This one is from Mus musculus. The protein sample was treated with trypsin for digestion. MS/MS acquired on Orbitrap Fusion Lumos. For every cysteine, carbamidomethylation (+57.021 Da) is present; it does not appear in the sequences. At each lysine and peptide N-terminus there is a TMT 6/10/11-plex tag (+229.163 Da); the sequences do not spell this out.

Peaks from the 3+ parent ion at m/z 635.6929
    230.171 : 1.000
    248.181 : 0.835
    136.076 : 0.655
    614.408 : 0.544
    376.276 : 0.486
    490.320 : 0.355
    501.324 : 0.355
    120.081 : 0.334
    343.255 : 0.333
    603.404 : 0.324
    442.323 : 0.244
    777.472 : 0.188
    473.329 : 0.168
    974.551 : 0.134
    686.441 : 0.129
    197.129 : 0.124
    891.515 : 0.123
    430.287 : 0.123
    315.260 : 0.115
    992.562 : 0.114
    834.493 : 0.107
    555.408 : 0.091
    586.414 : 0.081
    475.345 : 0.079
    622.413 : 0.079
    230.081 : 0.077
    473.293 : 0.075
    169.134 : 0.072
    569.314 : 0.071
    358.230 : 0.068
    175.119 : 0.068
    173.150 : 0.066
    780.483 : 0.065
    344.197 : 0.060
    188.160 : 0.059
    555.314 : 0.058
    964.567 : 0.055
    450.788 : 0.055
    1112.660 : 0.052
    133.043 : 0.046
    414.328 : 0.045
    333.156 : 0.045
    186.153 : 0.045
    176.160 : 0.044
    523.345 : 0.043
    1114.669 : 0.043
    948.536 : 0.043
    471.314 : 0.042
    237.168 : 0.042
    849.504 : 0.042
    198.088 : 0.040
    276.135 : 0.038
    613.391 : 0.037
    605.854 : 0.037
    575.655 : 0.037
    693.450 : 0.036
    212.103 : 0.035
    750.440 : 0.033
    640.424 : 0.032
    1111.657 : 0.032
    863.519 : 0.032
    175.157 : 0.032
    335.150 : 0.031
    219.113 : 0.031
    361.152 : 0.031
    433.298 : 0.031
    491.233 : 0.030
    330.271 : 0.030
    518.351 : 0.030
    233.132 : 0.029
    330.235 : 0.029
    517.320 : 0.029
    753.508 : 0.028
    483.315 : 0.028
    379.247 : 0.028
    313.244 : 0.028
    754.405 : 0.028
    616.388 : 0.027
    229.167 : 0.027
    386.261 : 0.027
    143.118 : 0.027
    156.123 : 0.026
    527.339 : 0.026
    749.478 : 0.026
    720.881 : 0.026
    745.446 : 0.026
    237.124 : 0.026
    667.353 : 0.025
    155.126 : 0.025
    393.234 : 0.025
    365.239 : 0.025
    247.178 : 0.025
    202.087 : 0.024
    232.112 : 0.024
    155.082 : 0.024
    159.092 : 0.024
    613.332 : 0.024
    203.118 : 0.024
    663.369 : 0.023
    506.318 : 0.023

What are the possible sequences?
LSAIYGGTYM[Oxidation]LNK
Certainty: confident, 99%

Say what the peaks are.
376.276 y1 +K
490.320 y2 +N
603.404 y3 +L
750.440 y4 +M[Oxidation]
343.255 b1 +L
430.287 b2 +S
501.324 b3 +A
614.408 b4 +I
777.472 b5 +Y
834.493 b6 +G
891.515 b7 +G
992.562 b8 +T
473.293 y2-17
686.441 y4-64
849.504 y5-64
483.315 b3-18
974.551 b8-18
315.260 a1
473.329 a3
586.414 a4
749.478 a5
863.519 a7
964.567 a8
136.076 immonium Y
230.171 cleaved tag

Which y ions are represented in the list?
y1, y2, y3 and y4.

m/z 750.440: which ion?
The peak at m/z 750.440 belongs to y4, i.e. the last 4 residues (MLNK), charge 1+.

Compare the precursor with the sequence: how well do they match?
Error +4.5 ppm vs. calculated m/z 635.6900.